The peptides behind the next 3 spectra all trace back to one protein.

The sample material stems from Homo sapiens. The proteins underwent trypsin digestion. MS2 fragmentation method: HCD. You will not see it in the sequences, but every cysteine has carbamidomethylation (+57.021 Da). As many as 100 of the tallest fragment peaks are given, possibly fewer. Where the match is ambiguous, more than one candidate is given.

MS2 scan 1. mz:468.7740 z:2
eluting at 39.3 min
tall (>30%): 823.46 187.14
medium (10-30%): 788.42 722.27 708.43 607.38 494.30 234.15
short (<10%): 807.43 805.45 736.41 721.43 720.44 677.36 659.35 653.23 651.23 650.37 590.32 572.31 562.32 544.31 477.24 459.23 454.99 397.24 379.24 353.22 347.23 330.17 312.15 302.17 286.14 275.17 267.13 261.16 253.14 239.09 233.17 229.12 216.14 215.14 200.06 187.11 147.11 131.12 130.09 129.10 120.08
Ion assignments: 147.11 is y1 +K; 234.15 is y2 +S; 347.23 is y3 +I; 494.30 is y4 +F; 607.38 is y5 +I; 708.43 is y6 +T; 823.46 is y7 +N[+0.9840]; 229.12 is b2 +IN[+0.9840]; 330.17 is b3 +T; 590.32 is b5 +IF; 129.10 is y1-H2O; 130.09 is y1-NH3; 216.14 is y2-H2O; 805.45 is y7-H2O; 312.15 is b3-H2O; 572.31 is b5-H2O; 302.17 is a3; 562.32 is a5; 187.14 is int TI-CO; 215.14 is int TI; 233.17 is int IF-CO; 261.16 is int IF; 477.24 is int N[+0.9840]TIF; 120.08 is imm F
Ranking:
1) IN[+0.9840]TIFISK (prob. 0.99)

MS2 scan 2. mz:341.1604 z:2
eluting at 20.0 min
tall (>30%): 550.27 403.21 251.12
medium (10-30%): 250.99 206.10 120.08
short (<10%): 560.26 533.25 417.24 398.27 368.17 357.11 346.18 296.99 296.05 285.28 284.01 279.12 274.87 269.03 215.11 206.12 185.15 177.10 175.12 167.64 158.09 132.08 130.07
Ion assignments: 175.12 is y1 +R; 346.18 is y3 +NG; 403.21 is y4 +G; 550.27 is y5 +F; 279.12 is b2 +MF; 158.09 is y1-NH3; 215.11 is y2-NH3; 533.25 is y5-NH3; 251.12 is a2; 120.08 is imm F
Ranking:
1) MFGNGR (prob. 0.90)

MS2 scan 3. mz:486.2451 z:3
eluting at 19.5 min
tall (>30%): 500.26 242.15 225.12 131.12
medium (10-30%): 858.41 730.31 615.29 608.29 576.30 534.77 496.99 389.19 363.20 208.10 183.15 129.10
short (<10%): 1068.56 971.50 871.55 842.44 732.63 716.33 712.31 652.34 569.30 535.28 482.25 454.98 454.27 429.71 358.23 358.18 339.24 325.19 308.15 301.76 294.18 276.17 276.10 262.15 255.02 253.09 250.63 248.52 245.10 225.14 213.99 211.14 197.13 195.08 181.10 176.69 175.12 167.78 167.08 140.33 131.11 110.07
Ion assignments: 175.12 is y1 +R; 262.15 is y2 +S; 363.20 is y3 +T; 500.26 is y4 +H; 250.63 is y4(2+); 615.29 is y5 +D; 308.15 is y5(2+); 730.31 is y6 +D; 858.41 is y7 +K; 429.71 is y7(2+); 971.50 is y8 +L; 534.77 is y9(2+) +P; 608.29 is y10(2+) +M[+15.9949]; 242.15 is b2 +LQ; 389.19 is b3 +M[+15.9949]; 842.44 is b7; 482.25 is y4-H2O; 712.31 is y6-H2O; 576.30 is y10-CH4SO(2+); 225.12 is b2-NH3; 325.19 is b3-CH4SO; 183.15 is int PL-CO; 211.14 is int PL; 245.10 is int M[+15.9949]P; 253.09 is int DH; 276.10 is int QM[+15.9949]; 339.24 is int PLK; 358.18 is int M[+15.9949]PL; 454.27 is int PLKD; 569.30 is int PLKDD; 110.07 is imm H
Ranking:
1) LQM[+15.9949]PLKDDHTSR (prob. 0.99)

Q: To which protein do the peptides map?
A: General transcription and DNA repair factor IIH helicase/translocase subunit XPB (ERCC3, P19447).

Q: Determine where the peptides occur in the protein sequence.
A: LQMPLKDDHTSR (63-74), MFGNGR (327-332), INTIFISK (602-609).

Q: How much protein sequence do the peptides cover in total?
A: 26 of 782 residues covered (3%).